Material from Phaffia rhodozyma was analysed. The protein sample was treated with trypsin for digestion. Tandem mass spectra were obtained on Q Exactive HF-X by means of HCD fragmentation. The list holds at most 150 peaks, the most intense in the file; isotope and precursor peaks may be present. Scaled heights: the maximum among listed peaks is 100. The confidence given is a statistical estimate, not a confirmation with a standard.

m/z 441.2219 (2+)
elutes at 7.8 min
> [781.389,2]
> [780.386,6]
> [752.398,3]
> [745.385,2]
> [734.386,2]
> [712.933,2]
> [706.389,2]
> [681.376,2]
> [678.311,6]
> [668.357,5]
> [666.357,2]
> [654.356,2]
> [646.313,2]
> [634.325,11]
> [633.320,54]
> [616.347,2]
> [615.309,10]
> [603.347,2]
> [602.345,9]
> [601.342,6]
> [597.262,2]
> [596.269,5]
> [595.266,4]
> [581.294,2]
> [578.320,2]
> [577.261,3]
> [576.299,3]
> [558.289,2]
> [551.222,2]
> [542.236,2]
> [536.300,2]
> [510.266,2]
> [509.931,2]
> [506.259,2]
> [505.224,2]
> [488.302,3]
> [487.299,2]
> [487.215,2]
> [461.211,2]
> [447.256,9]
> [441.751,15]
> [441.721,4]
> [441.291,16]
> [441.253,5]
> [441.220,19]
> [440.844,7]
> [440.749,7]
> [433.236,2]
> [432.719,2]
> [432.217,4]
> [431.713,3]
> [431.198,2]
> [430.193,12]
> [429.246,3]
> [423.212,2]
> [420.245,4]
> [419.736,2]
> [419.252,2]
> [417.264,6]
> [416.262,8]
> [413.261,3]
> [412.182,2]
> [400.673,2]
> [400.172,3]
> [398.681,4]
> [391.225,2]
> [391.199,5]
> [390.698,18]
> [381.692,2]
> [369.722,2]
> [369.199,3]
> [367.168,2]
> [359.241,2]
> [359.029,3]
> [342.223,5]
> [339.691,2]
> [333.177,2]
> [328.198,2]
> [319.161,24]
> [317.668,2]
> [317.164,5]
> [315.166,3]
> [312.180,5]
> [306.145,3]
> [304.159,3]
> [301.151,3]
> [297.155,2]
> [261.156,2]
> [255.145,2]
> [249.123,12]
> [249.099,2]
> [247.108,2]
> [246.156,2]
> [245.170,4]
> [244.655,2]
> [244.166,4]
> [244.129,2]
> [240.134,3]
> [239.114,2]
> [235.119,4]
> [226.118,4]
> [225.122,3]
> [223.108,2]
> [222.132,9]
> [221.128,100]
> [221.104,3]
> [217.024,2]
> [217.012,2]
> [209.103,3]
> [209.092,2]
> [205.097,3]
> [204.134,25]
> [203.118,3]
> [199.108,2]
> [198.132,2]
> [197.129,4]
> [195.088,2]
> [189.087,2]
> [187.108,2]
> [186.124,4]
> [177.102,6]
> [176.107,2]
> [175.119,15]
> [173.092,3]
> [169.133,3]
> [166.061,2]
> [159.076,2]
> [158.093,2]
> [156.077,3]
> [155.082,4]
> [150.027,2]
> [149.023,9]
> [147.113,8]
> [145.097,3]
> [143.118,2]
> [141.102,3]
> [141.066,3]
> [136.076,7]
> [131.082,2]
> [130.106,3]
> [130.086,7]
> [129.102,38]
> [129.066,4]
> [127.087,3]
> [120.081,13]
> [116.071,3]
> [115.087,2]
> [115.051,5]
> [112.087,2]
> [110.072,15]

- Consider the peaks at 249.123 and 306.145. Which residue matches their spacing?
  The residue mass of glycine (G) is 57.021, which matches the gap of 57.022.

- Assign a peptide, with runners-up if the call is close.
  TFGEKN[+0.9840]GK
Assignment confidence: 99%
Could also be: n/a

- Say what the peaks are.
  221.128: a2
633.320: y6
129.102: y1-H2O
204.134: y2
319.161: y3
441.220: p 2+
390.698: y7 2+
120.081: imm(F)
249.123: b2
430.193: int(GEKN[+0.9840])
634.325: y6 M+1
615.309: y6-H2O
447.256: y4
222.132: a2 M+1
147.113: y1
130.086: y1-NH3
678.311: b6
177.102: int(FG-CO)
780.386: y7
391.199: y7 2+ M+1
317.164: y6 2+
186.124: y2-H2O
441.721: p 2+ M+1
432.217: p-H2O 2+
306.145: b3
205.097: int(FG)
301.151: y3-H2O
130.106: y1-H2O M+1
576.299: y5
429.246: y4-H2O
315.166: int(GEK)
781.389: y7 M+1
432.719: p-H2O 2+ M+1
381.692: y7-H2O 2+
297.155: int(GEK-H2O)
244.129: int(KN[+0.9840])
187.108: y2-NH3
431.198: int(GEKN[+0.9840]) M+1
558.289: y5-H2O
317.668: y6 2+ M+1